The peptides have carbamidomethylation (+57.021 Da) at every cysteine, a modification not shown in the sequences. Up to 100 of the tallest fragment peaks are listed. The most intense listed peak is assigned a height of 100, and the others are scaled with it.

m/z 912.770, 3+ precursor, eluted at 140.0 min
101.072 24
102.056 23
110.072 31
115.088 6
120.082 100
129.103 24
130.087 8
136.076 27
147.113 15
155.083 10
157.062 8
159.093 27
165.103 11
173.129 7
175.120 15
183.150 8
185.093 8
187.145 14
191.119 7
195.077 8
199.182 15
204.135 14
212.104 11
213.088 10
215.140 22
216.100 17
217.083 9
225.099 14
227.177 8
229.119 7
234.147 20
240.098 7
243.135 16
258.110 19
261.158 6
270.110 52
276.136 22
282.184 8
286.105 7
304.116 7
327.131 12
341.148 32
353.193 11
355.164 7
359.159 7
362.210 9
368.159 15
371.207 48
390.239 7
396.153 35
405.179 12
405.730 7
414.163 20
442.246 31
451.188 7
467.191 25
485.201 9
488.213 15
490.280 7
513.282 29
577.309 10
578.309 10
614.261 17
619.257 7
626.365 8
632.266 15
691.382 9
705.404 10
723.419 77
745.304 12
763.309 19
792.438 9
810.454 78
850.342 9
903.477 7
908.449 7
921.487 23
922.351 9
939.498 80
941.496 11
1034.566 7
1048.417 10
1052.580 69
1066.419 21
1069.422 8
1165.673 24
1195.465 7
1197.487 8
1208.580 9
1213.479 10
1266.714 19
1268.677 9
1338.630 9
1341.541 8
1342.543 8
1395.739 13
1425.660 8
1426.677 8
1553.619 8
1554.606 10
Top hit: SGPGDAFMSSEFQETLLESPLAAHSK (confidence 99%)
Modifications: none
Formula: C119H182N30O42S
Theoretical neutral mass: 2735.2749 Da
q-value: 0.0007
Source protein: Dolichyl-phosphate-mannose--protein mannosyltransferase 4 (PMT4, Q59X23)
Protein positions: 301-326
Observed mass: 2735.288 Da
Order taken from the database: S1-D5, S10-E11
Peak annotations:
101.07: imm Q
102.06: imm E
110.07: imm H
120.08: imm F
129.10: y1-18
130.09: y1-17
147.11: y1
155.08: int. GP
185.09: int. SP
187.15: int. TL-28
199.18: int. LL-28
212.10: int. GPG
215.14: int. TL
217.08: int. SE
225.10: int. HS
227.18: int. LL
234.15: y2
240.10: int. QE-18
243.14: int. LE
258.11: int. QE
270.11: int. PGD
276.14: int. FQ
282.18: int. PLA
286.11: int. SSE-18
304.12: int. SSE
327.13: int. GPGD
341.15: int. PGDA
353.19: y3-18
359.16: int. QET
362.21: y7^2
371.21: y3
396.15: b5-18
405.18: int. EFQ
405.73: y8^2
414.16: b5
442.25: y4
451.19: int. SSEF
467.19: b6-18
485.20: b6
488.21: int. PGDAF
490.28: int. PLAAH
513.28: y5
577.31: int. PLAAHS
614.26: b7-18
619.26: int. PGDAFM
626.37: y6
632.27: b7
705.40: y7-18
723.42: y7
745.30: b8-18
763.31: b8
792.44: y8-18
810.45: y8
850.34: b9
921.49: y9-18
939.50: y9
1034.57: y10-18
1048.42: b11-18
1052.58: y10
1066.42: b11
1165.67: y11
1195.47: b12-18
1213.48: b12
1266.71: y12
1341.54: b13
1342.54: b13 M+1
1395.74: y13
1553.62: b15-18
1554.61: b15-17

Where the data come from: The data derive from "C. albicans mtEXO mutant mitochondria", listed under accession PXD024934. Sampled organism(s): Candida albicans. The sample: material: isolated mitochondria; extract: FASP trypsin digest. Protein cleavage by trypsin. Setup: LTQ Orbitrap Elite, HCD.